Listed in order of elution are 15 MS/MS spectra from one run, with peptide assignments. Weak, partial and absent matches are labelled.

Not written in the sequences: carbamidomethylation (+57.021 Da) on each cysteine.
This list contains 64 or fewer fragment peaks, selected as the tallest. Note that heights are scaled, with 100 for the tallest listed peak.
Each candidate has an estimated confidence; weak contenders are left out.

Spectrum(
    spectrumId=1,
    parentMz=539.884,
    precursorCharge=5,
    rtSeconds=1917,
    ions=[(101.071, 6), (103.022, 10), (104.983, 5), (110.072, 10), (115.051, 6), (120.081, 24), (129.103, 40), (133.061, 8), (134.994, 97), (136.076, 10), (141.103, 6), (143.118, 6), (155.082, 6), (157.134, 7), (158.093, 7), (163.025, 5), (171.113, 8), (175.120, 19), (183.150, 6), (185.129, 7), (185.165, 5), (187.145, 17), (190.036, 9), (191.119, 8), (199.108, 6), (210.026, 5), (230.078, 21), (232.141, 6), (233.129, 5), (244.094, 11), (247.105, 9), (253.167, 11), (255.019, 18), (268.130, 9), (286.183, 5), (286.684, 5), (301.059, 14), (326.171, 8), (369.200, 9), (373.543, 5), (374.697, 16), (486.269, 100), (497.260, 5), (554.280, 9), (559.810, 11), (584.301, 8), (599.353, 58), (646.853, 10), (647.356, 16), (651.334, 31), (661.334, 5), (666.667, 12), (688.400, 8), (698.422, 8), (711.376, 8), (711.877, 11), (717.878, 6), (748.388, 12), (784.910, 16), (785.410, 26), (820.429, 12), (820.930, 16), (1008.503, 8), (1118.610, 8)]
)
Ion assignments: 486.269 b4 | 599.353 b5 | 651.334 y6 | 785.410 y13++ isotope | 120.081 immonium F | 230.078 int(GGD) | 175.120 y1 | 647.356 y11++ isotope | 820.930 y14++ isotope | 784.910 y13++ | 374.697 y7++ | 820.429 y14++ | 748.388 y7 | 244.094 int(DQ) | 253.167 b2-NH3 | 711.877 y12++ isotope | 646.853 y11++ | 136.076 immonium Y | 110.072 immonium H | 369.200 y3 | 554.280 y5 | 698.422 b6 | 326.171 y6++ | 711.376 y12++ | 1008.503 y9 | 158.093 y1-NH3 | 115.051 int(GG) | 232.141 y2 | 155.082 int(PG) | 101.071 immonium Q | 497.260 y4
Candidate: LRTDLVGGDQAFEKRPYPPGQHGR via the M+1 peak, 0.99

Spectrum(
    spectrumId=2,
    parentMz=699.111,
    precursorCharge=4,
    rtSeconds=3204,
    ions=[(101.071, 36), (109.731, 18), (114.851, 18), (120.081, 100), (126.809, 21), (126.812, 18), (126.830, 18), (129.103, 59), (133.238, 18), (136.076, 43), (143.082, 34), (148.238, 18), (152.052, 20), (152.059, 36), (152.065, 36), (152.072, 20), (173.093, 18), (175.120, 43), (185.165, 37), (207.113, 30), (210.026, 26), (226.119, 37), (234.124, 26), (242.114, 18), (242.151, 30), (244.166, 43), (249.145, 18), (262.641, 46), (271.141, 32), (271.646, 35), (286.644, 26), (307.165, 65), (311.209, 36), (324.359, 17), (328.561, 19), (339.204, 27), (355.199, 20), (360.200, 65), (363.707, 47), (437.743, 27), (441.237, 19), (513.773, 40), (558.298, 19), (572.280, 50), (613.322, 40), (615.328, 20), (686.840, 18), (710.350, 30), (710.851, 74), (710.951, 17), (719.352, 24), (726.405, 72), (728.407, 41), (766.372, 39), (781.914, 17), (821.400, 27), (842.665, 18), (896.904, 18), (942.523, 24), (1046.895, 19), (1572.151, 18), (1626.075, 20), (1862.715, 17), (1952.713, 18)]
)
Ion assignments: 120.081 immonium F | 710.851 y13++ isotope | 726.405 b6 | 307.165 b5++ | 360.200 y3 | 572.280 y5 | 363.707 b6++ | 262.641 b4-H2O++ | 175.120 y1 | 613.322 b5 | 101.071 immonium Q | 271.646 b4++ | 710.350 y13++ | 339.204 int(IQP) | 286.644 y5++ | 719.352 y6 | 441.237 b3
Candidate: RFHTALFSTAIQPSETGKTFPDNAR via the M+1 peak, 0.90

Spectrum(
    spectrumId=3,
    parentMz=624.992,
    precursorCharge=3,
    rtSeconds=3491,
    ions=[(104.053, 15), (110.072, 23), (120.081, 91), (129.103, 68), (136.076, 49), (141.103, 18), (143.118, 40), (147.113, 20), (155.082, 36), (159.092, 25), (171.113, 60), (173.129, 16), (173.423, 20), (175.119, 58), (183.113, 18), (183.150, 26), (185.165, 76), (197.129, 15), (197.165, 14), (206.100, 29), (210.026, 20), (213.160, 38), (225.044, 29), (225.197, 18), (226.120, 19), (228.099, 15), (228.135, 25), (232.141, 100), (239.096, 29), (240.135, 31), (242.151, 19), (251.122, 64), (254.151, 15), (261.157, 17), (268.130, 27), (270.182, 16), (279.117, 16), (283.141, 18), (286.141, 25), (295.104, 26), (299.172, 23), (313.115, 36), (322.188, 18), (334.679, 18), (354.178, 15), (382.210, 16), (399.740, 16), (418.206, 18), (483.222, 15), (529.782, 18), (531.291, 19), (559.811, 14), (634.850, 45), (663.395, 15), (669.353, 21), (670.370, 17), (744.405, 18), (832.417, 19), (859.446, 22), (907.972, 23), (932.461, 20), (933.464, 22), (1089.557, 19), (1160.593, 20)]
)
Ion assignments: 232.141 y2 | 171.113 b2 | 175.119 y1 | 136.076 immonium Y | 143.118 a2 | 268.130 b3-H2O | 228.135 int(VAG) | 286.141 b3 | 110.072 immonium H | 299.172 int(AVAG) | 933.464 y8 isotope | 932.461 y8 | 531.291 y5 | 242.151 int(AVA) | 334.679 y6++ | 322.188 int(HLA) | 418.206 y4 | 270.182 int(VAV)
Candidate: IGDGTVAVAGVTYHLADGR via the M+1 peak, 0.85

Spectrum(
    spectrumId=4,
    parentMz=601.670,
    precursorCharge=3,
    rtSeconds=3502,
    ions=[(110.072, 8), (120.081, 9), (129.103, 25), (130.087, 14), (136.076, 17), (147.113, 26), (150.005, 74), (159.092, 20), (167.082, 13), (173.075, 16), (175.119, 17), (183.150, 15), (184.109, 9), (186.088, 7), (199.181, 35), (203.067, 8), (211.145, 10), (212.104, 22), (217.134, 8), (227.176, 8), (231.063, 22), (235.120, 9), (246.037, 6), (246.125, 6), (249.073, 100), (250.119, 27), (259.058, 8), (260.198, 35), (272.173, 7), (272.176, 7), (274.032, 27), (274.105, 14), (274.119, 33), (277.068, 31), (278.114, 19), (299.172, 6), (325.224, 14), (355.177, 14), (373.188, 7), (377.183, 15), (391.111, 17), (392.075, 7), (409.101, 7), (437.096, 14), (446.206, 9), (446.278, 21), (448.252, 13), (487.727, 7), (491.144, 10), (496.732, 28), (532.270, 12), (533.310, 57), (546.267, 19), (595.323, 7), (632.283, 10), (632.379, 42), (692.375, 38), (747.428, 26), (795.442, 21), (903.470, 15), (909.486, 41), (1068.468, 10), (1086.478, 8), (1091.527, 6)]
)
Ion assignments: 199.181 a2 | 747.428 y6 | 175.119 y1 | 227.176 b2 | 110.072 immonium H | 595.323 y11++ | 272.173 y2
Candidate: LLSDALTNAGVPHQIPR via the M+1 peak, 0.55

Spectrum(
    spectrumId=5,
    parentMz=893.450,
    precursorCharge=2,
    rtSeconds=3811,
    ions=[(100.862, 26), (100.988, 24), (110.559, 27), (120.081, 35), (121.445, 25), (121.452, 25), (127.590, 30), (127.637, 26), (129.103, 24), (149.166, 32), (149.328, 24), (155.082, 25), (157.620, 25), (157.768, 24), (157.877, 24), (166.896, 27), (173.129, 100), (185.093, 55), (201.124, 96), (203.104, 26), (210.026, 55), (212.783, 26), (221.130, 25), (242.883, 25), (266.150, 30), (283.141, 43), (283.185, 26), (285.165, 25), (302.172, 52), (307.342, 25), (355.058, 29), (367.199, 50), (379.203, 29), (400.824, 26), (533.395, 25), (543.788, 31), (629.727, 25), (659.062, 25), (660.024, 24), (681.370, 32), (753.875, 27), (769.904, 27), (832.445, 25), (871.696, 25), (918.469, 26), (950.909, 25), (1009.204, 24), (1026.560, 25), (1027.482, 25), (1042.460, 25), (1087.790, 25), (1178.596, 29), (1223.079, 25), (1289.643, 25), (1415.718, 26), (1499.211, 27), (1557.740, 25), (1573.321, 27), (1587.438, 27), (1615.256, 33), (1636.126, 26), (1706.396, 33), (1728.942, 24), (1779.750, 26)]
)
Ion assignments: 173.129 a2 | 201.124 b2 | 302.172 b3 | 120.081 immonium F | 379.203 y3 | 1178.596 y11 | 918.469 y9 | 129.103 y1-H2O
Candidate: SITTFGPYSPGQAVTMK via the M+1 peak, 0.40

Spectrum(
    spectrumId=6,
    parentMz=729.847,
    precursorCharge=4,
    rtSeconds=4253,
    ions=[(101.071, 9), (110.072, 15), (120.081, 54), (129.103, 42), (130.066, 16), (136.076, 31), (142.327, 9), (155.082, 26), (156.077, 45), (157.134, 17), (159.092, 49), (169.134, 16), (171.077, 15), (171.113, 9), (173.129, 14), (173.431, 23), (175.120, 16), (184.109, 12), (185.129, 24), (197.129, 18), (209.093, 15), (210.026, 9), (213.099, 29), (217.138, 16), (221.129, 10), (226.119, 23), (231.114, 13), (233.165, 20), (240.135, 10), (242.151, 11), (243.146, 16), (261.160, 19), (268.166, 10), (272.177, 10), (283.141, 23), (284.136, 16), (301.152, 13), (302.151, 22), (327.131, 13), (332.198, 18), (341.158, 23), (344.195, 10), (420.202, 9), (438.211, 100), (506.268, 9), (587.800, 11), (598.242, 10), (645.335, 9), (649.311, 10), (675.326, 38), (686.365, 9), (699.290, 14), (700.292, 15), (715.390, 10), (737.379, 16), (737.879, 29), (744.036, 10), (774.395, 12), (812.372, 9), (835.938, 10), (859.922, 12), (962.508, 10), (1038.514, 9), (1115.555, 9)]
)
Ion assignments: 438.211 y5 | 120.081 immonium F | 159.092 immonium W | 156.077 y1 | 213.099 y2 | 341.158 y4 | 283.141 int(PGAG) | 226.119 b2-NH3 | 302.151 int(FGP) | 243.146 b2 | 284.136 y3 | 110.072 immonium H | 700.292 y7 isotope | 699.290 y7 | 301.152 int(TAQ) | 598.242 y6 | 344.195 b3 | 812.372 y8 | 101.071 immonium Q
Candidate: NKTGWDFGPAQRWTAQATSITCPGAGH via the M+1 peak, 0.90

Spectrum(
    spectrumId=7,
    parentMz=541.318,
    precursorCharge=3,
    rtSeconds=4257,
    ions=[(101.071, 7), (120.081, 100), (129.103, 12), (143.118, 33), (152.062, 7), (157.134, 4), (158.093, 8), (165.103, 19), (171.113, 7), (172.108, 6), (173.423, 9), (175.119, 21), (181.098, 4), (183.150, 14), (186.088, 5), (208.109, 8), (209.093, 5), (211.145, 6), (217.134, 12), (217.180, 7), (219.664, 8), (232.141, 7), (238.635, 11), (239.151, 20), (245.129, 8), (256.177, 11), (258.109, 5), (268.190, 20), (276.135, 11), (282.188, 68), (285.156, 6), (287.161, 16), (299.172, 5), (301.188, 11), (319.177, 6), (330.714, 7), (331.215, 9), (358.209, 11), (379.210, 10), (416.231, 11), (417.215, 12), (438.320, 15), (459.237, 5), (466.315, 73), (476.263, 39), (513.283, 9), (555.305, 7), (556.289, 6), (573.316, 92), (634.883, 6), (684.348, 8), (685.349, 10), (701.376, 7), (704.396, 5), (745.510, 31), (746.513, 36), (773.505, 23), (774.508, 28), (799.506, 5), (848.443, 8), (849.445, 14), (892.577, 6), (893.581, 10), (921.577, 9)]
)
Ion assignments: 120.081 immonium F | 573.316 y5 | 466.315 b4 | 282.188 b5++ | 476.263 y4 | 746.513 a7 isotope | 745.510 a7 | 774.508 b7 isotope | 773.505 b7 | 175.119 y1 | 239.151 b2-NH3 | 287.161 y5++ | 438.320 a4 | 849.445 y7 isotope | 183.150 int(PI-CO) | 217.134 int(PF-CO) | 256.177 b2 | 276.135 int(FQ) | 238.635 y4++ | 685.349 y6-NH3 isotope | 379.210 y3 | 331.215 b6++ isotope | 684.348 y6-NH3 | 848.443 y7 | 158.093 y1-NH3 | 245.129 int(PF) | 330.714 b6++ | 101.071 immonium Q | 232.141 y2 | 701.376 y6 | 211.145 int(PI) | 556.289 y5-NH3 | 459.237 y4-NH3
Candidate: VRPIPPIFQPPFGR via the M+1 peak, 0.99

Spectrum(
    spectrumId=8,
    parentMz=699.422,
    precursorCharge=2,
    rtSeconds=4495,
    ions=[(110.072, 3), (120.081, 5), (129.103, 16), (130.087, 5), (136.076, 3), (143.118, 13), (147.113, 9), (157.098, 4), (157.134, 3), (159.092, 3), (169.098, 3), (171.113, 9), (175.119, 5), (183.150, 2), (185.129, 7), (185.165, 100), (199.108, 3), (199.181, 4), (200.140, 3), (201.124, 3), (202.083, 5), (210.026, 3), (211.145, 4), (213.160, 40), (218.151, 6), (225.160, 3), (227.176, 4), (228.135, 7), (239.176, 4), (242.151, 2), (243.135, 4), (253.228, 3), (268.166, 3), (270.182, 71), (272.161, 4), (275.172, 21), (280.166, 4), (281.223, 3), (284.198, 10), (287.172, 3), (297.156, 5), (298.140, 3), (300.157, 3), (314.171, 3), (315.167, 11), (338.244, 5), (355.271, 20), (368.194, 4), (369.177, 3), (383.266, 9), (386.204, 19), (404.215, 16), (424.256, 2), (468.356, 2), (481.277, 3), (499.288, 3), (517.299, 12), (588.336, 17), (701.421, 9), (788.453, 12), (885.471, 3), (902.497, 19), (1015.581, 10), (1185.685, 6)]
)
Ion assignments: 185.165 a2 | 270.182 b3 | 213.160 b2 | 275.172 y3 | 355.271 a4 | 386.204 y4-H2O | 902.497 y9 | 588.336 y6 | 129.103 y1-H2O | 404.215 y4 | 143.118 int(GL-CO) | 788.453 y8 | 517.299 y5 | 315.167 int(INS) | 284.198 int(GLI) | 1015.581 y10 | 147.113 y1 | 171.113 int(GL) | 701.421 y7 | 383.266 b4 | 228.135 int(IN) | 185.129 int(LA) | 218.151 y2 | 1185.685 y12 | 130.087 y1-NH3 | 297.156 int(INS-H2O) | 202.083 int(NS) | 227.176 int(LI) | 243.135 int(LE) | 157.098 int(VG) | 272.161 int(SLA) | 199.181 int(LI-CO) | 201.124 y2-NH3 | 300.157 int(LEG) | 499.288 y5-H2O | 157.134 int(LA-CO) | 885.471 y9-NH3 | 314.171 int(ALE) | 200.140 y2-H2O
Candidate: LVGLINSLALEGAK, 0.99

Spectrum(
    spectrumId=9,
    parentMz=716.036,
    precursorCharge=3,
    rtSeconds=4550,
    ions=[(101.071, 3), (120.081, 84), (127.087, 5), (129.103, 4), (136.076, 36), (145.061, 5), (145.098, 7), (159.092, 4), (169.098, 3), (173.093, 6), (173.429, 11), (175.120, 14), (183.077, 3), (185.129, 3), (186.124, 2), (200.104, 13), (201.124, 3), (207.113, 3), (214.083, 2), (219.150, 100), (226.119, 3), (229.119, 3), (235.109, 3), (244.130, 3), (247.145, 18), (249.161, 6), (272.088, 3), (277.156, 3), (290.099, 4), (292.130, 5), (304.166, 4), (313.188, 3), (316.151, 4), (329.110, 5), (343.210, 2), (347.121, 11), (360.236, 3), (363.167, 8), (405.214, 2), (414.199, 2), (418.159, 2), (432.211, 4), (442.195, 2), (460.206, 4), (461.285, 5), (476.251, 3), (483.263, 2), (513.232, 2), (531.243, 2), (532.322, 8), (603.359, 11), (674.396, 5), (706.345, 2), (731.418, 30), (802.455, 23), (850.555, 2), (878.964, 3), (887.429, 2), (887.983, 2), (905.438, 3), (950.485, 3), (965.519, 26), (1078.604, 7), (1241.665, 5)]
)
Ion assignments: 219.150 a2 | 120.081 immonium F | 136.076 immonium Y | 731.418 y8 | 965.519 y10 | 802.455 y9 | 247.145 b2 | 175.120 y1 | 200.104 int(AQ) | 603.359 y6 | 347.121 int(GSSD) | 532.322 y5 | 363.167 int(AQY) | 145.098 int(AT-CO) | 1078.604 y11 | 173.093 int(AT) | 249.161 int(YI-CO) | 461.285 y4 | 292.130 int(QY) | 145.061 int(GS) | 1241.665 y12 | 674.396 y7 | 304.166 b3 | 290.099 int(SSD) | 316.151 int(SDI) | 201.124 int(DI-CO) | 313.188 int(IAQ) | 101.071 immonium Q | 229.119 int(DI) | 905.438 b9 | 360.236 y3 | 244.130 int(VGS) | 235.109 int(YA) | 207.113 int(YA-CO) | 272.088 int(SSD-H2O) | 277.156 int(YI) | 185.129 int(IA) | 950.485 y19++ | 476.251 int(IAQY) | 226.119 int(VGS-H2O) | 706.345 b7 | 186.124 int(GK) | 405.214 int(QYI) | 887.429 b9-H2O | 483.263 y10++ | 343.210 y3-NH3
Candidate: FVGSSDIAQYIYAGAAATGKR, 0.99

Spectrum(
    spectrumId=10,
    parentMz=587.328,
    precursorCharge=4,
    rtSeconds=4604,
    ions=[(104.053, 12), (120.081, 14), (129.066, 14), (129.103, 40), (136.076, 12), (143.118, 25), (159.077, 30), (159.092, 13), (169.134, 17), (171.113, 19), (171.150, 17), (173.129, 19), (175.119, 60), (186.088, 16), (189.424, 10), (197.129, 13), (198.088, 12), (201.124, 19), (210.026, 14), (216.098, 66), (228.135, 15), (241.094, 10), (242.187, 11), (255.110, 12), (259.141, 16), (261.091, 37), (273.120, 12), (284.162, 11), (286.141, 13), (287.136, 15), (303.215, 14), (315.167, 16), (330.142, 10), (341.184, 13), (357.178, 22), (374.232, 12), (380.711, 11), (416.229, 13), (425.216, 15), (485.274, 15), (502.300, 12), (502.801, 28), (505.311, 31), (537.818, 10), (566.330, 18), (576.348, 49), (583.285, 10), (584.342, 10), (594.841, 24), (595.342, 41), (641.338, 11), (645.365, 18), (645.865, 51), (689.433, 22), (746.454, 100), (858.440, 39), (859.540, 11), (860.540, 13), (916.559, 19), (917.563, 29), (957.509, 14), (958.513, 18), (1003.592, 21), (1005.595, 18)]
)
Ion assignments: 746.454 y7 | 216.098 int(TGG) | 175.119 y1 | 645.865 y14++ isotope | 576.348 y5 | 595.342 y13++ isotope | 858.440 b8 | 261.091 b2 | 505.311 y4 | 917.563 y9 isotope | 502.801 y10++ isotope | 594.841 y13++ | 689.433 y6 | 357.178 int(DAVA) | 1003.592 y10 | 916.559 y9 | 566.330 y12++ | 645.365 y14++ | 958.513 b9 isotope | 186.088 int(GGA) | 315.167 int(KDA) | 287.136 int(TGGA) | 228.135 int(GLG) | 957.509 b9 | 303.215 y2 | 860.540 y8 isotope | 286.141 int(DAV) | 104.053 immonium M | 502.300 y10++ | 198.088 int(TGG-H2O) | 273.120 int(GGAS) | 859.540 y8 | 537.818 y11++
Candidate: MEIKDAVAVVTGGASGLGLATTKR via the M+1 peak, 0.99

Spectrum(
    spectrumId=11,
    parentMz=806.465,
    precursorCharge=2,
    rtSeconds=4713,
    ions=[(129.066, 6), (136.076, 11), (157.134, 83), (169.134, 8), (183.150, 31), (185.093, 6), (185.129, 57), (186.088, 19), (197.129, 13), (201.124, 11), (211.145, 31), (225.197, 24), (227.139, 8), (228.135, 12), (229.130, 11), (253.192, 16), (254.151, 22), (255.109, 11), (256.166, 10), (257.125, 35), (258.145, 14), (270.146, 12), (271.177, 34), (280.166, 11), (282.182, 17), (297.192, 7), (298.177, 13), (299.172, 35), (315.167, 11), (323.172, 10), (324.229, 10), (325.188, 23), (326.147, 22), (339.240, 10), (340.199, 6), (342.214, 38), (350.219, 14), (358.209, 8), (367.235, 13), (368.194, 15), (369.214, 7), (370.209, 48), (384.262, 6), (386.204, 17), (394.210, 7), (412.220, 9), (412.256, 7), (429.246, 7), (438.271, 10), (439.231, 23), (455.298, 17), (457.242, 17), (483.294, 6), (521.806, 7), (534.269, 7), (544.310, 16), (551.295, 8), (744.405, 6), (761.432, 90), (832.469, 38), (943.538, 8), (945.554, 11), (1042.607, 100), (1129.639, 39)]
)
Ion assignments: 1042.607 y10 | 761.432 y7 | 157.134 a2 | 185.129 b2 | 370.209 b5 | 1129.639 y11 | 342.214 a5 | 832.469 y8 | 299.172 int(IAGG) | 211.145 int(PL) | 183.150 int(PL-CO) | 186.088 int(AGG) | 455.298 a6 | 282.182 int(PLA) | 258.145 int(GLS) | 298.177 int(LSP) | 228.135 int(GGL) | 315.167 int(GGLS) | 201.124 int(LS) | 945.554 y9 | 136.076 immonium Y | 280.166 int(LSP-H2O) | 256.166 b3 | 551.295 y5 | 534.269 y5-NH3 | 369.214 int(SPLA) | 521.806 y10++ | 185.093 int(SP) | 483.294 b6 | 129.066 int(AG) | 744.405 y7-NH3
Candidate: AIAGGLSPLAPLRGGYV, 0.99

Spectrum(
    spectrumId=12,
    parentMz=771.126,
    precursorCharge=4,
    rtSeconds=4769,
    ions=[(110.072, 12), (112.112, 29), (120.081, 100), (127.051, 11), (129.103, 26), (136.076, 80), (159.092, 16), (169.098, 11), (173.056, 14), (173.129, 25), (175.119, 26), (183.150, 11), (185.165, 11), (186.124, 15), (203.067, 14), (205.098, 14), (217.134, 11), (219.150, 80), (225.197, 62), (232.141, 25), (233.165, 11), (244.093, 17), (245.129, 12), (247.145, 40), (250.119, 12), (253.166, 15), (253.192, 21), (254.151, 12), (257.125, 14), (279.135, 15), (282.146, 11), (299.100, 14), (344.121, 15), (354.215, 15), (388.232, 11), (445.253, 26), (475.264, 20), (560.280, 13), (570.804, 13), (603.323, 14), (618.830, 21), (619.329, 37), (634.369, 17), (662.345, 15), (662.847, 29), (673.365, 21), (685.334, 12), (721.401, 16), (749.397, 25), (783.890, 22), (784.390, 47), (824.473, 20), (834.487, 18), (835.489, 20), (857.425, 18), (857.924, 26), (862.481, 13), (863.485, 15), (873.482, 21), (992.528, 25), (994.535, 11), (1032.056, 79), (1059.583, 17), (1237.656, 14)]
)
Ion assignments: 120.081 immonium F | 136.076 immonium Y | 857.924 y17++ isotope | 175.119 y1 | 232.141 y2 | 992.528 y10 | 749.397 b7 | 783.890 y16++ | 618.830 y12++ | 835.489 a8 isotope | 475.264 y5 | 834.487 a8 | 857.425 y17++ | 244.093 int(GAD) | 721.401 a7 | 253.166 b2-NH3 | 354.215 b3-NH3 | 662.345 y13++ | 344.121 int(N(+0.98)GGN) | 186.124 b3++ | 603.323 y6 | 862.481 b8 | 388.232 y4
Candidate: IRTGSFSIN(+0.98)GGNYFGADSPFGGFKQSGVGR, 0.70 or IRTGSFSINGGN(+0.98)YFGADSPFGGFKQSGVGR, 0.15

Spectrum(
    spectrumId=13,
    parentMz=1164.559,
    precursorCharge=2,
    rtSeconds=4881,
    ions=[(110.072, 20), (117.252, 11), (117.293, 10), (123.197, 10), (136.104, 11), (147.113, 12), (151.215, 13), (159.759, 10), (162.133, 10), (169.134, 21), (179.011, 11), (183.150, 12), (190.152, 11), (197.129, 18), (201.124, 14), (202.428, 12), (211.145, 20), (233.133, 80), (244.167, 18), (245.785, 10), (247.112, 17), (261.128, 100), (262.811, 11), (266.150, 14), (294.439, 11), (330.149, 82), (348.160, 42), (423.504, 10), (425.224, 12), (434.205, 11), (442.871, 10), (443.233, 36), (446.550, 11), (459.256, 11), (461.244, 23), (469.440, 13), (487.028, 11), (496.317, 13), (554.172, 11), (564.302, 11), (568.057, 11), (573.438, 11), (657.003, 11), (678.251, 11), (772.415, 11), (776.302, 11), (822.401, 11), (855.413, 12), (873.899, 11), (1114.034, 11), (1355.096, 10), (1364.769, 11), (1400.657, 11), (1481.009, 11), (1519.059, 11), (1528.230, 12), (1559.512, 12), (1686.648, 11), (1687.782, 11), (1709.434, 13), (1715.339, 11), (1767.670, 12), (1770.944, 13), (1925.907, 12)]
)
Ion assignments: 261.128 b2 | 330.149 b3-H2O | 233.133 a2 | 348.160 b3 | 443.233 b4-H2O | 461.244 b4 | 197.129 b2-CH4SO | 244.167 y2 | 496.317 b5-CH4SO | 147.113 y1 | 459.256 y5
Candidate: M(+15.99)LSIVPLMSGGGMYETGAGGSAPK via the M+1 peak, 0.80

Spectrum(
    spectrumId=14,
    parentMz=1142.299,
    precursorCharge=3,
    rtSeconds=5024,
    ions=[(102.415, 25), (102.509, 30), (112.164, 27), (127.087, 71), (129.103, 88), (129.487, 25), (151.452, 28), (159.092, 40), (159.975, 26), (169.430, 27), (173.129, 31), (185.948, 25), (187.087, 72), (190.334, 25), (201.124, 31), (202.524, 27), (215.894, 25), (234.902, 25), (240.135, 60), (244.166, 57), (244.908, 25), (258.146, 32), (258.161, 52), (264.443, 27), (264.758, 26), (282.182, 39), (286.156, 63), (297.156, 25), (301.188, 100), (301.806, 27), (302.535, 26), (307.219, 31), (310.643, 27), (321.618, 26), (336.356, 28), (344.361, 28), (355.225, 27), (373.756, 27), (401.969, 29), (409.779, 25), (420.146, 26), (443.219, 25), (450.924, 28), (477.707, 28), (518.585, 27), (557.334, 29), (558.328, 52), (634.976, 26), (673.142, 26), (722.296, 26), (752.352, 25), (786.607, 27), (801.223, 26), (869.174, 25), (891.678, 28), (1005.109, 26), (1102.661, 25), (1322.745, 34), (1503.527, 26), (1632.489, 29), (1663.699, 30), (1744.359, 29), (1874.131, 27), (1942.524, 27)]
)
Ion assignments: 301.188 y3 | 129.103 y1-H2O | 286.156 b2 | 244.166 y2 | 558.328 y6 | 258.161 a2 | 159.092 immonium W | 1322.745 y14
Candidate: VWAGEKLTESVRPVGPAPVQPGGPPLFVGSIGPK via the M+1 peak, 0.60

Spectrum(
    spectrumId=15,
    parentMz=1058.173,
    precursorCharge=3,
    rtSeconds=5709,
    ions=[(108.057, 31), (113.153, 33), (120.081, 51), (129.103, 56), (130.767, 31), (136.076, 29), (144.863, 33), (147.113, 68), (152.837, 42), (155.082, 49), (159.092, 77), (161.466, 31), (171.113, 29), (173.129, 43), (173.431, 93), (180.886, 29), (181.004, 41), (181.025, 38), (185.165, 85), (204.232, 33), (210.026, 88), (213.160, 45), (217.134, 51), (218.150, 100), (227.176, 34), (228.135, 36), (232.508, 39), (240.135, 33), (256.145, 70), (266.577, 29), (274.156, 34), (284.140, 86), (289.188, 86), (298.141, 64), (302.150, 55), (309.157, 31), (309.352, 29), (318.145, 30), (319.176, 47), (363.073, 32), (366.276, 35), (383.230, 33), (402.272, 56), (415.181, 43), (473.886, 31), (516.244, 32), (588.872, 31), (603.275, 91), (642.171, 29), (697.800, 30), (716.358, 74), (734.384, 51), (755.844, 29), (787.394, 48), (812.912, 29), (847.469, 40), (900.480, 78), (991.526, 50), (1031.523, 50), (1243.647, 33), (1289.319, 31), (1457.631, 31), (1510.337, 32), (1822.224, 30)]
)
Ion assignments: 218.150 y2 | 289.188 y3 | 185.165 a2 | 159.092 immonium W | 147.113 y1 | 402.272 y4 | 129.103 y1-H2O | 302.150 int(GPF) | 734.384 b6 | 120.081 immonium F | 991.526 y11 | 213.160 b2 | 847.469 y9 | 318.145 int(PGY) | 136.076 immonium Y
Candidate: VIDSYRPGCWLDSGPFGCLGSGPGYALAAK via the M+1 peak, 0.90

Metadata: Sample: Mycobacterium avium 104. Deep proteomic and proteogenomic characterisation of Mycobacterium avium strain 104 grown to mid-log phase, to identify novel peptides, correct gene models and detect variant proteins. A pool of three biological replicate cultures was fractionated into 12 basic reversed-phase fractions and analysed by DDA in technical triplicate; unfractionated digests were analysed by DIA to validate a spectral library. The sample: strain: 104 (cyan fluorescent protein plasmid); material: cells (cell pellet lysate); medium: 7H9 with albumin dextrose catalase, glycerol, Tween80, kanamycin; time: mid-log phase. Protease used: trypsin. MS instrument: Orbitrap Fusion.